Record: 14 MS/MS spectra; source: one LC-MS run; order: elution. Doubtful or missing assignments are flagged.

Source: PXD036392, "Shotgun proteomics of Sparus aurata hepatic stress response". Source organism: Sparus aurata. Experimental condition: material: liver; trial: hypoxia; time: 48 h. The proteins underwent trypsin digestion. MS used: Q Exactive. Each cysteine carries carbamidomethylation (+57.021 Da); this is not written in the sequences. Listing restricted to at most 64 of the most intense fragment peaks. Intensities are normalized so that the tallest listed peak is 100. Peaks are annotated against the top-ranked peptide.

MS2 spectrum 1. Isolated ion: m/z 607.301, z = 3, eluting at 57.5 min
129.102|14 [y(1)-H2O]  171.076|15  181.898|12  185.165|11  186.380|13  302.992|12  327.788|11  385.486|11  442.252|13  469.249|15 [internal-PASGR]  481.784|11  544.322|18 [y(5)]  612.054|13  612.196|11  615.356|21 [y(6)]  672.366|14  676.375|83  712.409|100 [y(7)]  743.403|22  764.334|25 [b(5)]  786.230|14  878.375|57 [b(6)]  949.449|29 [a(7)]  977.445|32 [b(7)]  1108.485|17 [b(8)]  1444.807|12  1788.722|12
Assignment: REYWENVMPASGRPK
Probability: 90%

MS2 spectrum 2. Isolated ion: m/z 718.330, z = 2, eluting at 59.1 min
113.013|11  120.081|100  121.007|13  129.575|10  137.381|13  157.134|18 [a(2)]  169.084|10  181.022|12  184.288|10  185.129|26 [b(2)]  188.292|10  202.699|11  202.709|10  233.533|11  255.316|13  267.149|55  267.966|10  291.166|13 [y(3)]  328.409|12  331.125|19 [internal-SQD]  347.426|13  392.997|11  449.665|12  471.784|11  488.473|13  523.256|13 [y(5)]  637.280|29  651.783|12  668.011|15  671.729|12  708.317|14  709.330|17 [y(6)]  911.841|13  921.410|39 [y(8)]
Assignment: LASQDPDWMTSGK
Probability: 90%

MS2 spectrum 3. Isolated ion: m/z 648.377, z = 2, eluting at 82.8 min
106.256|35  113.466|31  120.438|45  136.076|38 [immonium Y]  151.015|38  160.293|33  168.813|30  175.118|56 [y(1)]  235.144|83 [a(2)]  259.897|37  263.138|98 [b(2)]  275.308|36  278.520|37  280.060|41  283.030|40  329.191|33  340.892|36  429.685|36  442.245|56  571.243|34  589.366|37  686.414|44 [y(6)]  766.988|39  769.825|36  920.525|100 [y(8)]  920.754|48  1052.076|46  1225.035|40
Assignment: VYIPHGLILDR
Probability: 90%

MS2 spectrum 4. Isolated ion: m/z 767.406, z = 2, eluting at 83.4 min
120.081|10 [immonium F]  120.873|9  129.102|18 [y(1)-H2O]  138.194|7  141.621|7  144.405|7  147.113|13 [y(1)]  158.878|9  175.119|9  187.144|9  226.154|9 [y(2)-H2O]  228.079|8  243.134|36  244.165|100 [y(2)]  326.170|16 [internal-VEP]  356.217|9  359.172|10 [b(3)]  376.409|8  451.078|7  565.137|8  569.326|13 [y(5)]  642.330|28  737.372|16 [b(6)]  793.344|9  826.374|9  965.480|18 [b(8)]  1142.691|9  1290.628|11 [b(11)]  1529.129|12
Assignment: NPFQHIVEPLDPK
Probability: 90%

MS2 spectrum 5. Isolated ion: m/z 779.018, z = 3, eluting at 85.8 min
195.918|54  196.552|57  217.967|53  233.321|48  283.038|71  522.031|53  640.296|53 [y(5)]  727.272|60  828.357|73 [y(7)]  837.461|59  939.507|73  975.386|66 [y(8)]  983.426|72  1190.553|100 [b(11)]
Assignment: YVIHEFEGTGGVAM(+15.99)GMYNTDK
Probability: 60%

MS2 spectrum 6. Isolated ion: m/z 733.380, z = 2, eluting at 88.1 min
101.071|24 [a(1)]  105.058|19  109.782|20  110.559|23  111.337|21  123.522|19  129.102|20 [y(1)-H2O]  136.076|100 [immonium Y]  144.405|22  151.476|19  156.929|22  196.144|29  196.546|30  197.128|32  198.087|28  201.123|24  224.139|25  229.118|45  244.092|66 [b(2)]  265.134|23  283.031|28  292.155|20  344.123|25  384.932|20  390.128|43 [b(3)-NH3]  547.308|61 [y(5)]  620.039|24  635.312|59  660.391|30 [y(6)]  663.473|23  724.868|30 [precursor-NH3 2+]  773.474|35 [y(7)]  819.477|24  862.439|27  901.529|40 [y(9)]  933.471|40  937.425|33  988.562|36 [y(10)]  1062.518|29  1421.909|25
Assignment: QDYASGALLTGELK
Probability: 90%

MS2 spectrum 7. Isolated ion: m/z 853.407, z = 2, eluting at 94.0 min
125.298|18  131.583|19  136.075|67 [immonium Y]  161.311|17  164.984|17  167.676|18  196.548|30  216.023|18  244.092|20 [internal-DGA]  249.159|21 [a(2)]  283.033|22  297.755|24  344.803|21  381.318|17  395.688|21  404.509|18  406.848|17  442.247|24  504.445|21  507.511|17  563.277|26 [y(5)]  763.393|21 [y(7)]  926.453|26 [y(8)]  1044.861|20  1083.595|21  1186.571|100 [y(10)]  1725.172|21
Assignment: YLDGAPYYSLTGETR
Probability: 90%

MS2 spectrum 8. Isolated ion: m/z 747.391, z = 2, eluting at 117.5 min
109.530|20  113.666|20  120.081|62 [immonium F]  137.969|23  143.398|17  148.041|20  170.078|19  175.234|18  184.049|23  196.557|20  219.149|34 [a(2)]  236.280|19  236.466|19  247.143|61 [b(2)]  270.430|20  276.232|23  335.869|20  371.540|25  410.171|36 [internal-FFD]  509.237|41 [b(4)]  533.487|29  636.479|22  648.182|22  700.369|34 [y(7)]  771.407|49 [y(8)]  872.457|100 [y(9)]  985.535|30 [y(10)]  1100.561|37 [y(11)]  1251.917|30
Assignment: VFFDITANGSPLGR
Probability: 90%

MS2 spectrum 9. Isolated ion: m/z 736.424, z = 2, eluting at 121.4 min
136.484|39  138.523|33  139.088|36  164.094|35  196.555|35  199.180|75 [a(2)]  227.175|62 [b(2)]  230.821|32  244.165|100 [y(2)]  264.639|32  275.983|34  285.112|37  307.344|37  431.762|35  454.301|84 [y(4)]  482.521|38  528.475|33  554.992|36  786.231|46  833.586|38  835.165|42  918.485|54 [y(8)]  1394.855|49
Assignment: LLEVVDSYVPLPK
Probability: 90%

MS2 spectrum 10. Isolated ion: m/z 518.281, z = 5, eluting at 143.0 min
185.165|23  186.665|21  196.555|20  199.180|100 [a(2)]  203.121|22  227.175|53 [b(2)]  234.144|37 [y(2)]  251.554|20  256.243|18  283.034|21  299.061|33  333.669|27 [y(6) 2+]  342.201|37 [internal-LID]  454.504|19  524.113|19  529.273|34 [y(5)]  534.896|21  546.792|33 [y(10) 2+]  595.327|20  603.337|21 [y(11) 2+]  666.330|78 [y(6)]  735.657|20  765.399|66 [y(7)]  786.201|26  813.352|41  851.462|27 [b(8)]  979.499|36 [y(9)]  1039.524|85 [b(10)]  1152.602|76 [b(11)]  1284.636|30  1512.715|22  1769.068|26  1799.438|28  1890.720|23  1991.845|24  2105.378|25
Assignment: LLIDTAHSMGIMVLLDVVHSHASK
Probability: 90%

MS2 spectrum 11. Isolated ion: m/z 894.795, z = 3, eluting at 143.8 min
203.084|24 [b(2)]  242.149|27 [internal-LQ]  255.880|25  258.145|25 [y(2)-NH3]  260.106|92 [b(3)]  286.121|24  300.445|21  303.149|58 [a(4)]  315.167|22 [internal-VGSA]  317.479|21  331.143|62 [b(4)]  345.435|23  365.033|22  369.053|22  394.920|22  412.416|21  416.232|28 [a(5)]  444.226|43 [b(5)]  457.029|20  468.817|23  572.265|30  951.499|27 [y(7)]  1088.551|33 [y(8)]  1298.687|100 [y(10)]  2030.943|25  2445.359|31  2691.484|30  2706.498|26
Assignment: AMGAIVGSAVADAAAQPLHWVYDLQK
Probability: 90%

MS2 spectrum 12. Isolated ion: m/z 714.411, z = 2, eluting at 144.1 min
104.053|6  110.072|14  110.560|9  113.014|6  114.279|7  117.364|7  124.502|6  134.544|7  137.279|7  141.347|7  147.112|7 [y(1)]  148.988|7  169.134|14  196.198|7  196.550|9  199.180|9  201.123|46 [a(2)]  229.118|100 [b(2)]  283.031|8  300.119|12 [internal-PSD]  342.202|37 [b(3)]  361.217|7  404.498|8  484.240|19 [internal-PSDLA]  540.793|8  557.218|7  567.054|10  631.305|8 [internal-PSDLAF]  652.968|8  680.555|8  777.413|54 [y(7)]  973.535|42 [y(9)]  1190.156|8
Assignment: DLLLPVPSDLAFK
Probability: 90%

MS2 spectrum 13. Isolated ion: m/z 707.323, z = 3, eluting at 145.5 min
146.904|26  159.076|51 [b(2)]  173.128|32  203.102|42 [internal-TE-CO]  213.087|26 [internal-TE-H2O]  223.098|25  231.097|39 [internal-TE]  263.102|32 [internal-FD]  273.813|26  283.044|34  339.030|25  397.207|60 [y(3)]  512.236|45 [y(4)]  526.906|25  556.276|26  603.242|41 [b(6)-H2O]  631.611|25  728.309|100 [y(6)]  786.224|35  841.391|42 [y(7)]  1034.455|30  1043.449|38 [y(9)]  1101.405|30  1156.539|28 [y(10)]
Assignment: SAFDEAITELDSLSEDSYK
Probability: 90%

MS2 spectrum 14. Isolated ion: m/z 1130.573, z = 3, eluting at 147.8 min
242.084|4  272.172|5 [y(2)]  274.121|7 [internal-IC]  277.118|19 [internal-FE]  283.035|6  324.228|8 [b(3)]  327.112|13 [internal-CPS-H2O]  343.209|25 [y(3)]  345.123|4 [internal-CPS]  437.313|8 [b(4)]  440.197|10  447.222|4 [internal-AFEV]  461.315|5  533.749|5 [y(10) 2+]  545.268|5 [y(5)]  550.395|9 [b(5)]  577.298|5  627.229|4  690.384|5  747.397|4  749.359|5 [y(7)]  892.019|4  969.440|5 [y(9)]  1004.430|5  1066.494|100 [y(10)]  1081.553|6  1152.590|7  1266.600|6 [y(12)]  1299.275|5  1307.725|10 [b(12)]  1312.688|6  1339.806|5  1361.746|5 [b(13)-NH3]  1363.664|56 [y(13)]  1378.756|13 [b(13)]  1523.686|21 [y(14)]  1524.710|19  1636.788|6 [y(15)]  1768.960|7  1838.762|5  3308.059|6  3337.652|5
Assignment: ILPLLTENQDGLAFEVICPSIPGYGFSDAPR
Probability: 99%